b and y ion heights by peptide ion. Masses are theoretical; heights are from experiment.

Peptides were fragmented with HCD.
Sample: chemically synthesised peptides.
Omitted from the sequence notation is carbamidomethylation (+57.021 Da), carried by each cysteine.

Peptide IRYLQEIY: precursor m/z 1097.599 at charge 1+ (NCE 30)
mass_to_charge:270.192; int:25; id:b2
mass_to_charge:546.340; int:15; id:b4
mass_to_charge:674.398; int:16; id:b5
mass_to_charge:803.441; int:100; id:b6
mass_to_charge:916.525; int:37; id:b7

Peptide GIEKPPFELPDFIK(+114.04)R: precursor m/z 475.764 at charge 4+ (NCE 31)
mass_to_charge:171.113; int:23; id:b2
mass_to_charge:175.119; int:13; id:y1
mass_to_charge:263.155; int:1; id:b5++
mass_to_charge:265.674; int:3; id:y3++
mass_to_charge:297.168; int:2; id:y6+++
mass_to_charge:300.155; int:1; id:b3
mass_to_charge:311.682; int:8; id:b6++
mass_to_charge:339.208; int:8; id:y4++
mass_to_charge:417.257; int:51; id:y2
mass_to_charge:428.250; int:2; id:b4
mass_to_charge:445.248; int:100; id:y6++
mass_to_charge:449.737; int:2; id:b8++
mass_to_charge:491.601; int:2; id:y11+++
mass_to_charge:501.790; int:8; id:y7++
mass_to_charge:525.303; int:13; id:b5
mass_to_charge:530.341; int:29; id:y3
mass_to_charge:622.356; int:3; id:b6
mass_to_charge:677.409; int:34; id:y4
mass_to_charge:688.372; int:5; id:y10++
mass_to_charge:736.898; int:49; id:y11++
mass_to_charge:769.424; int:5; id:b7
mass_to_charge:792.436; int:34; id:y5
mass_to_charge:889.489; int:71; id:y6
mass_to_charge:898.467; int:19; id:b8
mass_to_charge:1002.573; int:4; id:y7
mass_to_charge:1011.551; int:7; id:b9
mass_to_charge:1131.616; int:2; id:y8
mass_to_charge:1223.631; int:2; id:b11

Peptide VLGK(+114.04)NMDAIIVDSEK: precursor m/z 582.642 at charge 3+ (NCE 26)
mass_to_charge:147.113; int:6; id:y1
mass_to_charge:213.160; int:21; id:b2
mass_to_charge:289.145; int:2; id:y5++
mass_to_charge:345.687; int:10; id:y6++
mass_to_charge:363.187; int:6; id:y3
mass_to_charge:402.229; int:5; id:y7++
mass_to_charge:436.718; int:5; id:b7++
mass_to_charge:472.237; int:10; id:b8++
mass_to_charge:478.214; int:19; id:y4
mass_to_charge:528.779; int:7; id:b9++
mass_to_charge:577.283; int:65; id:y5
mass_to_charge:585.321; int:2; id:b10++
mass_to_charge:626.362; int:2; id:b5
mass_to_charge:690.367; int:100; id:y6
mass_to_charge:692.369; int:3; id:b12++
mass_to_charge:738.872; int:6; id:y12++
mass_to_charge:757.403; int:4; id:b6
mass_to_charge:767.383; int:45; id:y13++
mass_to_charge:803.451; int:24; id:y7
mass_to_charge:823.925; int:16; id:y14++
mass_to_charge:872.429; int:7; id:b7
mass_to_charge:874.488; int:15; id:y8
mass_to_charge:943.467; int:43; id:b8
mass_to_charge:989.515; int:12; id:y9
mass_to_charge:1056.551; int:27; id:b9
mass_to_charge:1120.555; int:3; id:y10
mass_to_charge:1169.635; int:2; id:b10
mass_to_charge:1234.598; int:4; id:y11